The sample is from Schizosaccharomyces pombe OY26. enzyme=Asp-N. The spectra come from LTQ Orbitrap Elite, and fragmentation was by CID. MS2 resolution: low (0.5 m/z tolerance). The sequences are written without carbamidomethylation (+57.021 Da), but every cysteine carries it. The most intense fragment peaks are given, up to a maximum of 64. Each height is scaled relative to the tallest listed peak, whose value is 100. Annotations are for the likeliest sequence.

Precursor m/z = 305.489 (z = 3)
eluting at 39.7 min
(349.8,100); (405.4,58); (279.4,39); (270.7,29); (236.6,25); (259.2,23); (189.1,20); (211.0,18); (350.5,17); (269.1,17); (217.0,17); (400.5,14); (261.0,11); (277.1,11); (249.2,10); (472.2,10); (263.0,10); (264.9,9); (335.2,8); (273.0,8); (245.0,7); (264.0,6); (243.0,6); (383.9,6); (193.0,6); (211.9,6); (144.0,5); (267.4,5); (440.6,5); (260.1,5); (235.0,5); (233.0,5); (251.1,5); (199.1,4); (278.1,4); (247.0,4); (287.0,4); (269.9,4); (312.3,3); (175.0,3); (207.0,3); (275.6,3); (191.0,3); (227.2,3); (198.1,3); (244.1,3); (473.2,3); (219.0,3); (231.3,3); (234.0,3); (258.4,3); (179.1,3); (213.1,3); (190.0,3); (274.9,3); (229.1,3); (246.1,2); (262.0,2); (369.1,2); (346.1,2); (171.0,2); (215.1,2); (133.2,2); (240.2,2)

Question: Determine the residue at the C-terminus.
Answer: Cysteine, C.

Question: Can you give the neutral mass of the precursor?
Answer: 913.445 Da, the result of (m/z minus 1.00728) times 3.

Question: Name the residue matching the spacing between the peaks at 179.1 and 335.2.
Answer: The observed gap, 156.1, agrees with the residue mass of arginine (R), 156.1.

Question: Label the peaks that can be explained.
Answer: {"179.1": "y1 +C", "335.2": "y2 +R", "472.2": "y3 +H", "236.6": "y3++", "349.8": "y5++ +LI", "400.5": "y6++ +T", "217.0": "b2 +DT", "189.1": "a2", "473.2": "y3 13C"}

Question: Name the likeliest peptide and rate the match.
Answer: DTLIHRC [99%]

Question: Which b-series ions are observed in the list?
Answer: b2.

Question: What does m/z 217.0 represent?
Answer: m/z 217.0 is labelled b2, which refers to the first 2 residues (DT), charge 1+.

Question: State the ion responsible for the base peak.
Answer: That's y5++ at m/z 349.8, in other words the last 5 residues (LIHRC), charge 2+.

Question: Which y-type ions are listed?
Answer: y1, y2, y3, y5 and y6.